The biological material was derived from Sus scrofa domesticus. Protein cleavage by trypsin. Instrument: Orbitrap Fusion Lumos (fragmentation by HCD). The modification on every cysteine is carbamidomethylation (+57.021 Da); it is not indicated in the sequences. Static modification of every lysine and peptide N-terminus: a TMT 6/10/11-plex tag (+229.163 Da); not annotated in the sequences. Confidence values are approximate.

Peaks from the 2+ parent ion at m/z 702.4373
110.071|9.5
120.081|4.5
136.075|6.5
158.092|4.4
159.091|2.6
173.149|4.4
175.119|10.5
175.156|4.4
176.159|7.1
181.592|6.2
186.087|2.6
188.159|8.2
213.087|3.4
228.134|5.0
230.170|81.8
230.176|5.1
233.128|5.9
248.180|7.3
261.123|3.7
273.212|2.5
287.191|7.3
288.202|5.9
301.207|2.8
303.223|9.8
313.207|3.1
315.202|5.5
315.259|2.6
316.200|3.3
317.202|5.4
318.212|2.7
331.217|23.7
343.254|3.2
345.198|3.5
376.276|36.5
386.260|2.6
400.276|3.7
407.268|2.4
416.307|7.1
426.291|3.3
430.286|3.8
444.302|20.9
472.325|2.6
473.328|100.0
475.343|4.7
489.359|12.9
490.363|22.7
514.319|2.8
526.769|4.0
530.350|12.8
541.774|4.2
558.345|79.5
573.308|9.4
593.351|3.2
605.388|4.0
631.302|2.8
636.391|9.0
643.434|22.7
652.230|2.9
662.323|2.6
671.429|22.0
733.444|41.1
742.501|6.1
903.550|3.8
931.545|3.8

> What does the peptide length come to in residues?
8 residues long.

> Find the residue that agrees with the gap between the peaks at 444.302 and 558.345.
It works out to 114.043, which fits asparagine (N) (residue mass 114.043).

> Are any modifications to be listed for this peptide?
No modification to report.

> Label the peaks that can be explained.
y1+: 376.276
y2+: 473.328
y3+: 636.391
y4+: 733.444
b1+: 331.217
b2+: 444.302
b3+: 558.345
b4+: 671.429
b6+: 931.545
b2-H2O+: 426.291
a1+: 303.223
a2+: 416.307
a3+: 530.350
a4+: 643.434
a6+: 903.550
internal IN: 228.134
internal PY-CO: 233.128
internal PY: 261.123
Imm-Y: 136.075
intact tag: 230.170

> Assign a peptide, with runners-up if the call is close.
TINIPYPK (confidence 99%)

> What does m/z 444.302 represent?
The identity of the m/z 444.302 peak is b2+: the first 2 residues (TI), charge 1+.

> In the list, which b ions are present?
b1, b2, b3, b4 and b6.

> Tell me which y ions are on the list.
y1, y2, y3 and y4.

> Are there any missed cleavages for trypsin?
Zero missed sites.